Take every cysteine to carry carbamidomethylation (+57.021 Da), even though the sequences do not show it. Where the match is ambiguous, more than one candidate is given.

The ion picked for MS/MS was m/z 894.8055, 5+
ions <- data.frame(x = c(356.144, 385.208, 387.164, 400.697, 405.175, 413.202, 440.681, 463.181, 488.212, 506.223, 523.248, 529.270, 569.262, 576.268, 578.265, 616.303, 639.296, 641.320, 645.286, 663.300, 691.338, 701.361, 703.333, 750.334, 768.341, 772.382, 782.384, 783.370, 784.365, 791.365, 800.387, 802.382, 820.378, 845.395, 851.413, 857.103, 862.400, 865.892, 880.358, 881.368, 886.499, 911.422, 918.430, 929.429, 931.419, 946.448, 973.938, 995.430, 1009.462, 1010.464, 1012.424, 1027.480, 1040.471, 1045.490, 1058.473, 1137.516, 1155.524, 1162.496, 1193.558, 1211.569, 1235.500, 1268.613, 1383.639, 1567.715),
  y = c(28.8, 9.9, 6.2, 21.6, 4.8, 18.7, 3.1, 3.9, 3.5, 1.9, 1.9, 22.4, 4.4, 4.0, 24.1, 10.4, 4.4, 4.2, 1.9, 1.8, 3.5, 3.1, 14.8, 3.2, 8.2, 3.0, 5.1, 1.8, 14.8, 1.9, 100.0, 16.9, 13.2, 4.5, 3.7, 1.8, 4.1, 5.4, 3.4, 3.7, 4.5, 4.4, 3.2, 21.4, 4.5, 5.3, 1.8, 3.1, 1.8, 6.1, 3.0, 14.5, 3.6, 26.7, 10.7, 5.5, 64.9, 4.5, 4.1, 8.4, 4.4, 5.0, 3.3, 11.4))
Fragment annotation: 356.144 = internal PEE; 387.164 = b3-18; 400.697 = y7^2+; 405.175 = b3; 413.202 = internal PSDL; 463.181 = internal YPSD; 488.212 = b4-18; 506.223 = b4; 523.248 = b9^2+; 529.270 = y4; 569.262 = y10-18^2+; 578.265 = y10^2+; 616.303 = y5; 639.296 = internal PSDLPE; 691.338 = b6; 703.333 = y6; 782.384 = y7-18; 784.365 = y14^2+; 800.387 = y7; 820.378 = b7; 865.892 = y15^2+; 911.422 = y8-18; 929.429 = y8; 946.448 = b18-98^2+; 995.430 = b18^2+; 1027.480 = b9-18; 1045.490 = b9; 1058.473 = y9; 1137.516 = y10-18; 1155.524 = y10; 1162.496 = b21-17^2+; 1211.569 = b11-98; 1268.613 = y11; 1383.639 = y12; 1567.715 = y14
Peptide call: EFQTGKEPQPS[+79.9663]PPAQETGYSTLAQSYPSDLPEEPSSPQER (prob. 0.80)
Measured neutral mass: 4468.991 Da

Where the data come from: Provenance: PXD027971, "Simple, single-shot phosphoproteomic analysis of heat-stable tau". The study covers Macaca mulatta and Rattus norvegicus. Experimental condition: material: dorsolateral prefrontal cortex; time: 7 years of age; age group: young; extract: heat-stable fraction, TiO2 phosphopeptide enrichment. Peptides were produced with trypsin as the protease. Mass spectrometer: Q Exactive.